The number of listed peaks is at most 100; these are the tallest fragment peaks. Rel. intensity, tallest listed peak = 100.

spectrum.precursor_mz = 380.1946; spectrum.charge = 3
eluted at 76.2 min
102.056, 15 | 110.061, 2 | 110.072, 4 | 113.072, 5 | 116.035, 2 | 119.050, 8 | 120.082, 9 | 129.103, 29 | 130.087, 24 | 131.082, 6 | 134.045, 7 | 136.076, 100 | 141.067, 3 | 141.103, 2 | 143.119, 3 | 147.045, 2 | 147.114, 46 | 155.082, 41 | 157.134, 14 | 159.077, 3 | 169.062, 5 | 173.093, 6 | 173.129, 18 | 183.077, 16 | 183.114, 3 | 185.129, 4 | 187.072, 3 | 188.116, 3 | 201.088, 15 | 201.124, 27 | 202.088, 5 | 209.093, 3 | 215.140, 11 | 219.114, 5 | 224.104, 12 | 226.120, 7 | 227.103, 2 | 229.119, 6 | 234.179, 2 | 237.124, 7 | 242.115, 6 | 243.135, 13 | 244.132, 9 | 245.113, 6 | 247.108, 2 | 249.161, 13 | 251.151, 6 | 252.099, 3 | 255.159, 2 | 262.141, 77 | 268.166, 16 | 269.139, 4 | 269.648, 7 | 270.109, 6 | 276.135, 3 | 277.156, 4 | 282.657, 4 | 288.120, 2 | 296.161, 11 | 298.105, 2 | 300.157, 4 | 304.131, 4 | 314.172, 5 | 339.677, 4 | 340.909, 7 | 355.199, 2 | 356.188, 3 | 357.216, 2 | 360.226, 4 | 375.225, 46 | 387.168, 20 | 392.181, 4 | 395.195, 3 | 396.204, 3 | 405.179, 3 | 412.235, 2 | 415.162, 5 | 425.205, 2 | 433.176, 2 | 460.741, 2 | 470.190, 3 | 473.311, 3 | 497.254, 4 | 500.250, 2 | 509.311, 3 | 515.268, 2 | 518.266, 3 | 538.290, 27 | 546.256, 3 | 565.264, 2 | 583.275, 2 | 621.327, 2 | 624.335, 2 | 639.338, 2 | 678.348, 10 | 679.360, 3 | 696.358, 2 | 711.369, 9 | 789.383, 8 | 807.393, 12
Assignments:
102.06 a1
129.10 y1-H2O
130.09 y1-NH3
131.08 GT-CO internal
136.08 imm. Y
141.07 GT-H2O internal
147.11 y1
157.13 AI-CO internal
159.08 GT internal
169.06 EG-H2O internal
173.09 a2
183.08 b2-H2O
185.13 AI internal
187.07 EG internal
188.12 y3^2+
201.09 b2
201.12 ID-CO internal
215.14 IE-CO internal
229.12 ID internal
243.14 IE internal
244.13 y2-H2O
245.11 y2-NH3
249.16 YI-CO internal
262.14 y2
269.65 y4^2+
270.11 EGT-H2O internal
277.16 YI internal
288.12 EGT internal
296.16 b3-H2O
300.16 IEG internal
314.17 b3
339.68 y6-H2O^2+
357.22 y3-H2O
375.23 y3
392.18 YID internal
425.21 b4-H2O
460.74 y8-H2O^2+
538.29 y4
583.28 b6-H2O
621.33 y5-H2O
639.34 y5
678.35 y6-H2O
696.36 y6
807.39 y7-H2O
ID: EAIEGTYIDK (prob. 99%)
Mods: none
Molecular formula: C50H79N11O19
Theoretical neutral mass: 1137.5554 Da
Precursor error: +5.8 ppm
Matched intensity: 67%
From protein: Small ribosomal subunit protein uS17 (RPS11, P62280)
Protein positions: 49-58
Order taken from the database: E1-A2

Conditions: The material is from Homo sapiens. Proteins were cut into peptides with trypsin. The experiment used HCD for fragmentation.